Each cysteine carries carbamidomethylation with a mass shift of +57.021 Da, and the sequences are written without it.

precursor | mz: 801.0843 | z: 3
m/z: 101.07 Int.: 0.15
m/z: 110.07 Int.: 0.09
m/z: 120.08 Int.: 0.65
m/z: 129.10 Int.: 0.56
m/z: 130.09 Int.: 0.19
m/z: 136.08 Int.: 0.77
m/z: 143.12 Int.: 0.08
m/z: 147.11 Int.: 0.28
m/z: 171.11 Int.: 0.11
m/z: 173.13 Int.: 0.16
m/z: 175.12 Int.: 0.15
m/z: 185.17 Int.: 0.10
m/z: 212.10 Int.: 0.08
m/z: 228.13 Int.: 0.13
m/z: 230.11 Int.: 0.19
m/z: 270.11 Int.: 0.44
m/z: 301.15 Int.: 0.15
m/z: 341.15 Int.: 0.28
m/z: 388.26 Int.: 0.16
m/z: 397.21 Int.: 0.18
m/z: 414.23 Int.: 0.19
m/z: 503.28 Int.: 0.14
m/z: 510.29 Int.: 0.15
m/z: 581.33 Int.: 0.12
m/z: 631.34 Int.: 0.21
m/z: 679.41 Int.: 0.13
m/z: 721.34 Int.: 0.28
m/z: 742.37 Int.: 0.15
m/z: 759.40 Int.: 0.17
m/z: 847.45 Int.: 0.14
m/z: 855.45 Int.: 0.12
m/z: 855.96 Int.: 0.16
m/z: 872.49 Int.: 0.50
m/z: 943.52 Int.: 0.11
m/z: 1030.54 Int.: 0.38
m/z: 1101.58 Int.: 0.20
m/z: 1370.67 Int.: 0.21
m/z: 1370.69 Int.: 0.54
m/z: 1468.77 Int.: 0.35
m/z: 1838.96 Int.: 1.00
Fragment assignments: y(1) +K = 147.11, y(3) +LQ = 388.26, y(4) +D = 503.28, y(5) +Q = 631.34, y(6) +Q = 759.40, y(7) +L = 872.49, y(8) +A = 943.52, y(9) +S = 1030.54, y(10) +A = 1101.58, y(13) +PGD = 1370.69, b(2) +QT = 230.11, b(3) +A = 301.15, b(4) +I = 414.23, y(1)-H2O = 129.10, y(1)-NH3 = 130.09, y(6)-NH3 = 742.37, y(7)-NH3 = 855.45, b(2)-H2O = 212.10, b(4)-NH3 = 397.21, b(5)-NH3 = 510.29, b(6)-NH3 = 581.33, b(7)-H2O = 679.41, a(1) = 101.07, AV-CO internal = 143.12, AV internal = 171.11, PGD internal = 270.11, PGDA internal = 341.15, immonium Y = 136.08
Top hit: QTAIIAVYGNPGDASALQQDLQK (99%)
Modified residues: none | Molecular formula: C104H169N29O36 | Monoisotopic mass: 2400.2285 Da | Backbone bonds with an ion: 13 of 22 | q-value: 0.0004 | Residues the ladder does not order: Q1-T2, I5-N10, P11-D13, L21-Q22

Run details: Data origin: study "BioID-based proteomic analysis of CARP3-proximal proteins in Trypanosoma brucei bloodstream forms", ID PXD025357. The biological source of the sample is Trypanosoma brucei. The sample: material: cells; time: bloodstream form. Enzyme used for proteolysis: trypsin. Tandem mass spectra were obtained on Q Exactive. Multiply charged fragments may be listed at their singly charged m/z, since the data were charge-deconvoluted.